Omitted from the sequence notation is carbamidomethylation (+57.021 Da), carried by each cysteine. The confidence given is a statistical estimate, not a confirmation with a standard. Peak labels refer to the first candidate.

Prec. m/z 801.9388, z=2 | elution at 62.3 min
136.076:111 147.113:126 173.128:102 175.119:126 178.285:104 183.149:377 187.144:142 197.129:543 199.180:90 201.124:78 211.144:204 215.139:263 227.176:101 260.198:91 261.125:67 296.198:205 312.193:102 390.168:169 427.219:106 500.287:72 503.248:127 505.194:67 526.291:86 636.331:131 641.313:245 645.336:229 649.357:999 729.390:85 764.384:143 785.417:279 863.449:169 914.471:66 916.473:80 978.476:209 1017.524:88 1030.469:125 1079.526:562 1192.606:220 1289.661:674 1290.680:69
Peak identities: 136.076 = immonium Y, 147.113 = y1+, 173.128 = internal-TV-CO, 183.149 = internal-PL-CO, 187.144 = a2+, 197.129 = b2-H2O+, 201.124 = internal-TV, 211.144 = internal-PL, 215.139 = b2+, 260.198 = y2+, 261.125 = internal-PY, 296.198 = b3-H2O+, 312.193 = internal-PLT, 390.168 = internal-PYE, 427.219 = internal-PLTN(deam), 503.248 = internal-PYEL, 505.194 = internal-DPYE, 526.291 = internal-PLTN(deam)V, 636.331 = y11-H2O++, 641.313 = internal-PLTN(deam)VD, 645.336 = y11++, 649.357 = y5+, 764.384 = y6+, 863.449 = y7+, 978.476 = y8+, 1079.526 = y9+, 1192.606 = y10+, 1289.661 = y11+
Assignment: ITVPLTN(deam)VDPYELK
Estimated probability: 99%
Modifications: deamidation on N7; Calculated mass: 1601.8552 Da; Error: +4.9 ppm; Explained intensity: 84%

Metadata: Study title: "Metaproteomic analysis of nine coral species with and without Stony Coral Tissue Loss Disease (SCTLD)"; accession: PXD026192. Sample conditions: organism: Diploria labyrinthiformis; material: coral nubbin (tissue with skeleton). The peptides result from digestion with trypsin. The mass spectrometer used for acquisition was Orbitrap Fusion Lumos.